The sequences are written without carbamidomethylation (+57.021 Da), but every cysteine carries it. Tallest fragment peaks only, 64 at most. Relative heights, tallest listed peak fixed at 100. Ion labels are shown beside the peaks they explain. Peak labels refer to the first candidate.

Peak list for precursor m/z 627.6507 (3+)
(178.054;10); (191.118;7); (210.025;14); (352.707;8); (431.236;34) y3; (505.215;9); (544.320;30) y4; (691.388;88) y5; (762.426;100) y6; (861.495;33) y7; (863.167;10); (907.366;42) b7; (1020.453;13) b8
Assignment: DEKEFEELVAFIQQR
Probability correct: 0.90
Formula: C84H129N21O28
Explained intensity: 86%
Backbone bonds with an ion: 6 of 14
Organism: Mus musculus
Order not fixed by the main ion series: D1-E7, Q13-R15

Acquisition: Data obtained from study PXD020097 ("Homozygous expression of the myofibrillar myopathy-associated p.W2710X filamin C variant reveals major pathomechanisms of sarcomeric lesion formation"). Organism(s): Mus musculus. Conditions of this sample: material: soleus muscle fiber sarcoplasm, laser-microdissected; extract: tryptic digest. The digest was prepared with trypsin. Which instrument? Q Exactive.